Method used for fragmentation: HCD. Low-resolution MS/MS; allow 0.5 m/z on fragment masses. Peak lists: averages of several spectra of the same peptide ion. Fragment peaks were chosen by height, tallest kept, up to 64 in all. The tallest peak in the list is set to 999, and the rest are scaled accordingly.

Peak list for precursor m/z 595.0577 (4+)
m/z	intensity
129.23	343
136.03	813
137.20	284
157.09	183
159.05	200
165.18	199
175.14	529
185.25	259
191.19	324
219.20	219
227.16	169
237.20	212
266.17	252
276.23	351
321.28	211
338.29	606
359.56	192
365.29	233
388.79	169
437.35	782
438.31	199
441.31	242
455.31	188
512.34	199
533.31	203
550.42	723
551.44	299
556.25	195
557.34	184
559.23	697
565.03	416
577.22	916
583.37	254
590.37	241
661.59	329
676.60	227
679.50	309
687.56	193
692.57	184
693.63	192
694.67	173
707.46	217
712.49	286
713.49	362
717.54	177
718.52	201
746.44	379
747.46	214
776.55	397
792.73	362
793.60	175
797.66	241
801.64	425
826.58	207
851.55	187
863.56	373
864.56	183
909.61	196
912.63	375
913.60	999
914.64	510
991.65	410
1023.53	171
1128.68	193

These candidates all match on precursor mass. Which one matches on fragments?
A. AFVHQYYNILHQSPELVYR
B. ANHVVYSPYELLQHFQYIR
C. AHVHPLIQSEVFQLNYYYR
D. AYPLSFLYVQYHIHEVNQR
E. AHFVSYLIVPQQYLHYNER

Answer: A (AFVHQYYNILHQSPELVYR). b and y ions matched in the spectrum: 22 for A, 7 for B, 5 for C, 6 for D and 5 for E.

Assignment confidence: 99%
Peak labels: y1 175.14; y2 338.29; y3 437.35; y4 550.42; y5 679.50; y6 776.55; y6(2+) 388.79; y7 863.56; y8 991.65; y9 1128.68; y9(2+) 565.03; y16(3+) 687.56; b2 219.20; b4 455.31; b5 583.37; b6 746.44; b7 909.61; b8 1023.53; b8(2+) 512.34; b13(2+) 801.64; y2-NH3 321.28; a2 191.19; immonium Y 136.03; y3 iso1 438.31; y4 iso1 551.44; b6 iso1 747.46; y7 iso1 864.56